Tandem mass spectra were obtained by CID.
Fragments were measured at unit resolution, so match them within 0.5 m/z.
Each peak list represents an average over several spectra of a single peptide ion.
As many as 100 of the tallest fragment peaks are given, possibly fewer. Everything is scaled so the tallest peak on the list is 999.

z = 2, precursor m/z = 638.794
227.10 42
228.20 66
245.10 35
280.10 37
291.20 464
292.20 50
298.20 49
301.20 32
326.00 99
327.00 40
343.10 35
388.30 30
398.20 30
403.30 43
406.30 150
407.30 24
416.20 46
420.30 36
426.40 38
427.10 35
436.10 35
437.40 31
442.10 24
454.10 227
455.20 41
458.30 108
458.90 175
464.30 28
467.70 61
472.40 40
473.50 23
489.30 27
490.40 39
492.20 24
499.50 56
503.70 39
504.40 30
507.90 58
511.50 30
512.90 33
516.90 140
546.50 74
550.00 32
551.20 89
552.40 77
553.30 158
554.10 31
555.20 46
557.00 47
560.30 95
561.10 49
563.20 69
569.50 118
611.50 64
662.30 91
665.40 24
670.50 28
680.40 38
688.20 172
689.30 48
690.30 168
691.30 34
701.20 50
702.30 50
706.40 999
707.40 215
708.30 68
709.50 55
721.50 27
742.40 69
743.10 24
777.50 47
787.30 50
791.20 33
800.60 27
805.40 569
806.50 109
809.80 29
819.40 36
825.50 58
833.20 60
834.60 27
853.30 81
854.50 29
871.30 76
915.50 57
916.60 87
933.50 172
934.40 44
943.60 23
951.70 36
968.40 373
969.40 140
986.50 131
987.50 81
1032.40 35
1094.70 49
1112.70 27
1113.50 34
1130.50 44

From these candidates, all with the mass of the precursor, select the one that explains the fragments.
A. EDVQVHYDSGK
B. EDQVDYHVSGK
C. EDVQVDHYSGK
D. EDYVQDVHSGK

A fits best. b and y ions that find a matching peak: 17 for A, 10 for B, 13 for C and 6 for D.

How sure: 0.99
Fragment annotation: 291.20 = y3 | 406.30 = y4 | 569.50 = y5 | 706.40 = y6 | 805.40 = y7 | 933.50 = y8 | 516.90 = y9^2 | 245.10 = b2 | 986.50 = b8 | 1130.50 = b10 | 388.30 = y4-H2O | 915.50 = y8-H2O | 458.30 = y8-H2O^2 | 227.10 = b2-H2O | 553.30 = b5-H2O | 690.30 = b6-H2O | 968.40 = b8-H2O | 1113.50 = b10-NH3 | 407.30 = y4 M+1 | 707.40 = y6 M+1 | 806.50 = y7 M+1 | 934.40 = y8 M+1 | 969.40 = b8-H2O M+1 | 987.50 = b8 M+1